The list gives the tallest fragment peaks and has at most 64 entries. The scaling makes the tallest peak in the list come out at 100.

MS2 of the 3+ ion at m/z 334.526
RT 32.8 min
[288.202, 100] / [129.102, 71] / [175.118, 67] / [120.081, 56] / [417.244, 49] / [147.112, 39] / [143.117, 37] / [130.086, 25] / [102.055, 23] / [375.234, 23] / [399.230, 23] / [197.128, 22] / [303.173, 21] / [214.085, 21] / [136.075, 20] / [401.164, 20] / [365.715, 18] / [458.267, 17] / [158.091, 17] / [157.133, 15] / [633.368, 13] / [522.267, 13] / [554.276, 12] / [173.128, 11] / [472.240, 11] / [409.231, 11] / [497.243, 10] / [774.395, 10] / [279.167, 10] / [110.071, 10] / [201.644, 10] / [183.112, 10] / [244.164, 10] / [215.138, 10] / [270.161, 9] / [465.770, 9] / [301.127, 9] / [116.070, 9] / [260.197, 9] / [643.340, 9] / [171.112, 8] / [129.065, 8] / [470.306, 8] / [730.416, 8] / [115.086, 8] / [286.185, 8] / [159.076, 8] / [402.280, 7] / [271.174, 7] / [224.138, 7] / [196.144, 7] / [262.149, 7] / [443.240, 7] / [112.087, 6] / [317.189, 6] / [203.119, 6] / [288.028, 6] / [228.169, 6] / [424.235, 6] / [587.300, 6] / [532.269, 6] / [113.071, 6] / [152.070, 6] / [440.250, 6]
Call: VKDEIELR
How sure: favoured
Alternatives: KVDEELLR, outside chance
Peak identities (best match):
* 102.06 = imm E
* 112.09 = imm R-NH3
* 158.09 = y1-NH3
* 175.12 = y1
* 228.17 = b2
* 271.17 = y2-NH3
* 288.20 = y2
* 399.23 = y3-H2O
* 417.24 = y3
* 443.24 = y7-NH3^2+
* 472.24 = b4
* 774.40 = y6

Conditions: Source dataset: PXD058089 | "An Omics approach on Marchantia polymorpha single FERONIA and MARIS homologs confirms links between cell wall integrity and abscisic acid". Source organism: Marchantia polymorpha. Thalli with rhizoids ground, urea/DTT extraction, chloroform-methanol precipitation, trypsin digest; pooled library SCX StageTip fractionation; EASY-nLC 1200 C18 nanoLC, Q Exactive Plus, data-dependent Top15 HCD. Conditions of this sample: run type: fraction series; material: thallus with rhizoids; pooled conditions: Tak-1, Tak-2, Mpfer-1, Mpmri-1; extract: strong cation exchange fractionation; fraction: SCX fraction 8. The proteins underwent trypsin digestion. Setup: Q Exactive Plus, HCD.